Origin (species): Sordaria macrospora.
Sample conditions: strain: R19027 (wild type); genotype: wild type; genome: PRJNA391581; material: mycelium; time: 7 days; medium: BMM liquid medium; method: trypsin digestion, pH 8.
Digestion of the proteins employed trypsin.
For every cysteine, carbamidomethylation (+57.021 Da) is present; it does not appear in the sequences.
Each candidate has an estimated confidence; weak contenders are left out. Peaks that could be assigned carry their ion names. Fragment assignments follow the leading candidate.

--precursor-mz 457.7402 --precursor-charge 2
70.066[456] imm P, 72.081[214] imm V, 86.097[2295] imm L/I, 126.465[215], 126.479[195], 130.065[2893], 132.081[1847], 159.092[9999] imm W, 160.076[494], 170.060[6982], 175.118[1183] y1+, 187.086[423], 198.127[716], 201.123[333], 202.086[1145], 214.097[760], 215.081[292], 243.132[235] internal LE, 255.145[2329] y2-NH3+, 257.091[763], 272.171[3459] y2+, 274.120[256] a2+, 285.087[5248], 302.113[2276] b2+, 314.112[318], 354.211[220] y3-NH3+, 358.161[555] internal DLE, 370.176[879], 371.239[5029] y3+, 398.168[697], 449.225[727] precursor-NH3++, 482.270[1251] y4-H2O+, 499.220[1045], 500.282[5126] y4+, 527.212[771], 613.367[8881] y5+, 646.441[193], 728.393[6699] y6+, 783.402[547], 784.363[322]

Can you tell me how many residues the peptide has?
7 residues in total.

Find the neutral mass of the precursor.
Evaluating 2 × (m/z − 1.00728) gives 913.466 Da.

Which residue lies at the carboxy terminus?
R, arginine.

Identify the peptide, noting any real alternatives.
1. WDLEVPR - 99%

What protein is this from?
Vacuolar protein sorting-associated protein 28 (SMACR_04962, A0A8S9A003), residues 106 to 112.